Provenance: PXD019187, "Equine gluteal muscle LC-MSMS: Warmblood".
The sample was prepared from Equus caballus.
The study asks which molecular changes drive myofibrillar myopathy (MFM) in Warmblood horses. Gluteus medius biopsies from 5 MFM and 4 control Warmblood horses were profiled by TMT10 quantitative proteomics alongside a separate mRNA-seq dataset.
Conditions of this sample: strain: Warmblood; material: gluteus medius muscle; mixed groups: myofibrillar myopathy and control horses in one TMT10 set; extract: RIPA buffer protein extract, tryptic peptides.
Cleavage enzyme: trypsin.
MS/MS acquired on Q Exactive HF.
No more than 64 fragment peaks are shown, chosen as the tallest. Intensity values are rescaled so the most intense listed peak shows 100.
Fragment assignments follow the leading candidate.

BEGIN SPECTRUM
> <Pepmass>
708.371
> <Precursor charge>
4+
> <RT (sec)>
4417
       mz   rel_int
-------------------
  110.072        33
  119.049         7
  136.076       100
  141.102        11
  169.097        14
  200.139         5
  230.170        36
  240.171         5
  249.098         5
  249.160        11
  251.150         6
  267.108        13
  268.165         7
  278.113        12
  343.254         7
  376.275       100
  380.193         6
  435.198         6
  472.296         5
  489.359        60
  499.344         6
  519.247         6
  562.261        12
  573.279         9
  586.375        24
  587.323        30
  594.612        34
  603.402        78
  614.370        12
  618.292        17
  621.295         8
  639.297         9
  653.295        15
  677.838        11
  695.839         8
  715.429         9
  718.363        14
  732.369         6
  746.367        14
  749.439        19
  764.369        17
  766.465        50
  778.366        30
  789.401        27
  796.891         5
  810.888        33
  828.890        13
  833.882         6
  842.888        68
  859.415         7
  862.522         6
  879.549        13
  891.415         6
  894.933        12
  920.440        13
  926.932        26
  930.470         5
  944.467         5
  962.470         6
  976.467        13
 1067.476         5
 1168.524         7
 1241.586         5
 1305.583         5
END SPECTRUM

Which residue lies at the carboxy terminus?
Lysine, i.e. K.

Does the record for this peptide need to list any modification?
Yes. The peptide carries the following: a TMT 6/10/11-plex tag on the N-terminus, oxidation on M7 and a TMT 6/10/11-plex tag on K20.

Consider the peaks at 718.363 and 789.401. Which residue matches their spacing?
gap=71.038; residue=alanine (A); residue mass=71.037

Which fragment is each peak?
376.275	y1
489.359	y2
603.402	y3
766.465	y4
879.549	y5
343.254	b1
472.296	b2
587.323	b3
718.363	b4
789.401	b5
920.440	b6
1067.476	b7
1168.524	b8
1305.583	b9
653.295	b9^2
778.366	b11^2
519.247	b11^3
842.888	b12^2
562.261	b12^3
891.415	b13^2
594.612	b13^3
926.932	b14^2
618.292	b14^3
976.467	b15^2
586.375	y3-NH3
749.439	y4-NH3
862.522	y5-NH3
1241.586	b9-CH4SO
833.882	b12-H2O^2
141.102	int(PA-CO)
169.097	int(PA)
249.098	int(HE-H2O)
251.150	int(HL)
267.108	int(HE)
268.165	int(PAV)
278.113	int(YN)
380.193	int(LHE)
435.198	int(HEPA)
110.072	imm(H)
136.076	imm(Y)
230.170	intact tag

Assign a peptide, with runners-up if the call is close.
[TMT6plex]-IEDMAMM[Oxidation]THLHEPAVLYNLK[TMT6plex]
P(correct): 95%

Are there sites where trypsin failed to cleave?
No.

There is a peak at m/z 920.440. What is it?
m/z 920.440 is assigned as b6, that is, the first 6 residues (IEDMAM), charge 1+.